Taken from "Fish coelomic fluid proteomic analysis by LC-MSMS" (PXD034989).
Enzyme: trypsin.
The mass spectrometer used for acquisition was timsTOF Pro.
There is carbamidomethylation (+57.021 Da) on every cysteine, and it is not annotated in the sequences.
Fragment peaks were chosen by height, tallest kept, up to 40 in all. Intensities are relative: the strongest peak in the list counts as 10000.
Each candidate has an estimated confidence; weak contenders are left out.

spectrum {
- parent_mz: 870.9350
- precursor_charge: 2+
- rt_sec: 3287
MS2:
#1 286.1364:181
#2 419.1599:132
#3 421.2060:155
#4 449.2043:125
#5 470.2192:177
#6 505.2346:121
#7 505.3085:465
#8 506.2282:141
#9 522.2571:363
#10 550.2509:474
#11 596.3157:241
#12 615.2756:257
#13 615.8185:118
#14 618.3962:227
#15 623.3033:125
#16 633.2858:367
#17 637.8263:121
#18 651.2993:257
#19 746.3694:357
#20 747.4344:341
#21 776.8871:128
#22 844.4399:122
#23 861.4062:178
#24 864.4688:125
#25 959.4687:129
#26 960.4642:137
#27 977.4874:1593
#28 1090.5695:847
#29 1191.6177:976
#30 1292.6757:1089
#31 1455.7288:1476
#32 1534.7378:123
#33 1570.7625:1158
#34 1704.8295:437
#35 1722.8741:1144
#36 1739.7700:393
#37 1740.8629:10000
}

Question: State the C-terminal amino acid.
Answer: It is arginine (R).

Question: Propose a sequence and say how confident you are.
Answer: GLDYTTIDDEITTKR (confidence 0.99)

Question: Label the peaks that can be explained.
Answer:
| m/z | ion |
|---|---|
| 286.1364 | b3+ |
| 421.2060 | a4+ |
| 449.2043 | b4+ |
| 505.3085 | y4+ |
| 522.2571 | a5+ |
| 550.2509 | b5+ |
| 596.3157 | y10++ |
| 618.3962 | y5+ |
| 623.3033 | a6+ |
| 633.2858 | b6-H2O+ |
| 637.8263 | y11-H2O++ |
| 651.2993 | b6+ |
| 746.3694 | b7-H2O+ |
| 747.4344 | y6+ |
| 776.8871 | y13-H2O++ |
| 844.4399 | y7-H2O+ |
| 861.4062 | b8-H2O+ |
| 959.4687 | y8-H2O+ |
| 960.4642 | y8-NH3+ |
| 977.4874 | y8+ |
| 1090.5695 | y9+ |
| 1191.6177 | y10+ |
| 1292.6757 | y11+ |
| 1455.7288 | y12+ |
| 1570.7625 | y13+ |
| 1740.8629 | precursor+ |

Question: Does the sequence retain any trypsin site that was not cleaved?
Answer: The missed-cleavage count is 1, with no cut after K14.